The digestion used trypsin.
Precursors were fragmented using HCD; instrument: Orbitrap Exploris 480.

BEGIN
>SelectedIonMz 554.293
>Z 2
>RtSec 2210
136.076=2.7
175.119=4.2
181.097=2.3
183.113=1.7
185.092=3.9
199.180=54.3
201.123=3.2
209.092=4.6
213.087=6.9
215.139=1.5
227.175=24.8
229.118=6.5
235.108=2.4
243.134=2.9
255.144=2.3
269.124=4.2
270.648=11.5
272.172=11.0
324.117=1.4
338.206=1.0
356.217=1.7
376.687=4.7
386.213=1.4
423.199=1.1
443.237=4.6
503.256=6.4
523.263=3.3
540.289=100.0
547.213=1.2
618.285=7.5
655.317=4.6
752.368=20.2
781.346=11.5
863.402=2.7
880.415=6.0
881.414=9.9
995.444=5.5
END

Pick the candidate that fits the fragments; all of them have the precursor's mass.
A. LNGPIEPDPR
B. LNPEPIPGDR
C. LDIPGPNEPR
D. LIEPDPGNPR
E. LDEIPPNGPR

Choice D, LIEPDPGNPR.

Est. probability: 0.99
Fragment annotation: 540.289 is y5, 199.180 is a2, 227.175 is b2, 752.368 is y7, 270.648 is y5++, 272.172 is y2, 881.414 is y8, 213.087 is internal-PD, 376.687 is y7++, 443.237 is y4, 655.317 is y6, 269.124 is internal-PGN, 175.119 is y1, 185.092 is internal-PD-CO, 523.263 is y5-NH3, 243.134 is internal-IE, 863.402 is y8-H2O, 255.144 is y2-NH3, 356.217 is b3, 215.139 is internal-IE-CO, 386.213 is y3, 338.206 is b3-H2O
Likely interfering peptide: LDVYDAQER/2 at m/z 554.77, with 229.118 is b2, 503.256 is y4, 618.285 is y5, 781.346 is y6, 880.415 is y7, 995.444 is y8